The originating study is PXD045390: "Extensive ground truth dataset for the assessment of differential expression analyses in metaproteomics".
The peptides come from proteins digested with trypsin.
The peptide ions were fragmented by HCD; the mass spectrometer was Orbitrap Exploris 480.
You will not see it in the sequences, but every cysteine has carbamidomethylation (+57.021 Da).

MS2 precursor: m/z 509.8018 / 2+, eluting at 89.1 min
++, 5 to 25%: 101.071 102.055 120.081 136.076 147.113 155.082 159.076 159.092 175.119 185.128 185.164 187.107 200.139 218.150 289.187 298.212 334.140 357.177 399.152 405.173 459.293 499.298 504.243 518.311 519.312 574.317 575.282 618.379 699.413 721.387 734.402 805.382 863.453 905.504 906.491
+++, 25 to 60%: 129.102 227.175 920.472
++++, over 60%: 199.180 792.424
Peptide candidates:
#1 LLAFDAVAKA | confident
Mods: none | Molecular formula: C48H79N11O13 | Theoretical neutral mass: 1017.5859 Da | Matched intensity: 60% | Backbone bonds with an ion: 7 of 9
Ions assigned:
a2 199.180
y8 792.424
b2 227.175
imm(F) 120.081
y7 721.387
y9 905.504
int(AFDA) 405.173
y3 289.187
y2 218.150
y6 574.317
y2-H2O 200.139
int(AFD) 334.140
b3 298.212
y5 459.293
int(LA) 185.128
int(DAVA) 357.177